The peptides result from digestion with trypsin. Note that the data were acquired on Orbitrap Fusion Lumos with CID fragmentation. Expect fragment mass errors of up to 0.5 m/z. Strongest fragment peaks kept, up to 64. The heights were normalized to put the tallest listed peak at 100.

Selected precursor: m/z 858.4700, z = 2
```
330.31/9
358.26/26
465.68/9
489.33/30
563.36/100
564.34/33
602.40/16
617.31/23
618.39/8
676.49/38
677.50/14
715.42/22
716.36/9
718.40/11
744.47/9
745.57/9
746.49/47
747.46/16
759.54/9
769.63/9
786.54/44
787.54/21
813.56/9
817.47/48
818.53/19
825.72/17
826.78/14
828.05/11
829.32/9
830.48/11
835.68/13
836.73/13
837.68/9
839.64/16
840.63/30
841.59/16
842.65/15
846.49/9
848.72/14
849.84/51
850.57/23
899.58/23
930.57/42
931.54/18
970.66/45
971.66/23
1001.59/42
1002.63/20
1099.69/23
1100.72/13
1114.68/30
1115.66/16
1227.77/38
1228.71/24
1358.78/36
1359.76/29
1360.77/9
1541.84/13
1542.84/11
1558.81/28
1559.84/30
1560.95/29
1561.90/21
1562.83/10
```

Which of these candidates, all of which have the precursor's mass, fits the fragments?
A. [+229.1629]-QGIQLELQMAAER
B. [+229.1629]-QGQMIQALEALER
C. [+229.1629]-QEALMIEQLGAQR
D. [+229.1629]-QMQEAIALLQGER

D. The matched b and y ions number 5 for A, 8 for B, 3 for C and 17 for D.

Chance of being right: 99%
Labelled peaks: a(1) at 330.31, b(1) at 358.26, y(4) or b(2) at 489.33, y(5) at 602.40, b(3) at 617.31, b(3) isotope at 618.39, y(6) at 715.42, y(6) isotope at 716.36, a(4) at 718.40, b(4) at 746.49, b(4) isotope at 747.46, y(7) at 786.54, y(7) isotope at 787.54, b(5) at 817.47, b(5) isotope at 818.53, precursor-H2O 2+ at 849.84, y(8) at 899.58, b(6) at 930.57, b(6) isotope at 931.54, y(9) at 970.66, y(9) isotope at 971.66, b(7) at 1001.59, b(7) isotope at 1002.63, y(10) at 1099.69, y(10) isotope at 1100.72, b(8) at 1114.68, b(8) isotope at 1115.66, y(11) at 1227.77, y(11) isotope at 1228.71, y(12) at 1358.78, y(12) isotope at 1359.76, b(12) at 1541.84, b(12) isotope at 1542.84